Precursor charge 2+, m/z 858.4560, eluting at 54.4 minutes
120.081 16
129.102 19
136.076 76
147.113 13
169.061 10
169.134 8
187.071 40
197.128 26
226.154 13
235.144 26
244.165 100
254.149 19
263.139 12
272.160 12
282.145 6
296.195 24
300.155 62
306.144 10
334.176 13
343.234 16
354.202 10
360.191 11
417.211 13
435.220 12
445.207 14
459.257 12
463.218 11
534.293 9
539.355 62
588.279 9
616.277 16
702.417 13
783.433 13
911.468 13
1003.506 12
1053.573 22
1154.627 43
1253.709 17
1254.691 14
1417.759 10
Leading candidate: EGIYVTGFFYPVVPK - 99%
PTMs: none
Elemental formula: C86H122N16O21
Theoretical neutral mass: 1714.8970 Da
Precursor mass error: +0.2 ppm
Matched intensity: 81%
Cleavages seen: 10 of 14
Order not fixed by the main ion series: E1-G2, G7-F9, P11-V12
Peak assignments: 147.113 y1; 244.165 y2; 343.234 y3; 539.355 y5; 702.417 y6; 1053.573 y9; 1154.627 y10; 187.071 b2; 300.155 b3; 463.218 b4; 129.102 y1-H2O; 226.154 y2-H2O; 169.061 b2-H2O; 282.145 b3-H2O; 445.207 b4-H2O; 272.160 a3; 169.134 int(PV-CO); 197.128 int(PV); 235.144 int(YV-CO); 263.139 int(YV); 296.195 int(PVV); 306.144 int(TGF); 334.176 int(GIY); 360.191 int(YPV); 459.257 int(YPVV); 120.081 F immonium; 136.076 Y immonium

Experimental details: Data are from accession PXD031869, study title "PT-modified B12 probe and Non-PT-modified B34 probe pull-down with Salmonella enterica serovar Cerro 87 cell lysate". Taxon: Salmonella enterica subsp. enterica serovar Cerro. The protease used was trypsin. Source instrument: Q Exactive.